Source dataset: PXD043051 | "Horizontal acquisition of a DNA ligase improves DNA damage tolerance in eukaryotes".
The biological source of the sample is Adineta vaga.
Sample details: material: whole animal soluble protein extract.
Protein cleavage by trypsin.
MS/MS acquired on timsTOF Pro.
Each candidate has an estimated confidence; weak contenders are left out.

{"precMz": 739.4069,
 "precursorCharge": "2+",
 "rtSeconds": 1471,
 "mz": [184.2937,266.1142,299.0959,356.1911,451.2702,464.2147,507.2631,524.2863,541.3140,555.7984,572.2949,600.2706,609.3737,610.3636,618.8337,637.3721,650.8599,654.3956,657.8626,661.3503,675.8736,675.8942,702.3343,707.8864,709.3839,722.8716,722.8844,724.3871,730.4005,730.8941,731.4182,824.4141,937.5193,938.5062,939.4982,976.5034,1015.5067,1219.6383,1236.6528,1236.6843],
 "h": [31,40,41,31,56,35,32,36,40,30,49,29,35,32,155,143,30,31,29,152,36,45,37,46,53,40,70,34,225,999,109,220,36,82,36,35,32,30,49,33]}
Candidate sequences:
1. QLNK[Carbamidomethyl]LYESQGIK: 0.40
Measured neutral mass: 1476.799 Da
Peak labels: 661.3503 (y6); 824.4141 (y7); 1236.6528 (y10); 618.8337 (y10++); 356.1911 (b3); 541.3140 (b4); 654.3956 (b5); 1219.6383 (y10-NH3); 524.2863 (b4-NH3); 637.3721 (b5-NH3); 1015.5067 (b8-H2O); 572.2949 (b9-H2O++); 730.4005 (prec-H2O++); 730.8941 (prec-NH3++)